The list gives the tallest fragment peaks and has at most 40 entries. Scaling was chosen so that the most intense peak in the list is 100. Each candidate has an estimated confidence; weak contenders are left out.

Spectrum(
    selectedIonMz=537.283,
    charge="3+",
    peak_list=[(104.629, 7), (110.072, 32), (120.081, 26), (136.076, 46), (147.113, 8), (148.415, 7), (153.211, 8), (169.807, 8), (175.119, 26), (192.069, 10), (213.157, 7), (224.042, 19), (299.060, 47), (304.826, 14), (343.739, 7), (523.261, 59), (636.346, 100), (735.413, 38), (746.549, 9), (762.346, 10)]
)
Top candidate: LAENGYNIVINYAR, 0.90
Modifications: none; Explained intensity: 57%; Source protein: Enoyl-[acyl-carrier-protein] reductase [NADPH] FabL (fabL, P71079); Taxon: Bacillus subtilis; Observed mass: 1608.827 Da
Annotation: 175.12 is y1; 523.26 is y4; 636.35 is y5; 735.41 is y6; 762.35 is b7; 136.08 is Imm-Y

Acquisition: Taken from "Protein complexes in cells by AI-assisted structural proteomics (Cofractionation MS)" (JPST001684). Organism(s): Bacillus subtilis subsp. subtilis str. 168. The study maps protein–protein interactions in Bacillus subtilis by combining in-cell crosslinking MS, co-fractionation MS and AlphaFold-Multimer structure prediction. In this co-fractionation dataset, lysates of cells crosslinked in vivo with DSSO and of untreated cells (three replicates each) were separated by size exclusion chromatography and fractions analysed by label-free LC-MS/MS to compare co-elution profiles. Sample conditions: strain: 168. Cleavage enzyme: trypsin. What were the spectra measured on? Q Exactive.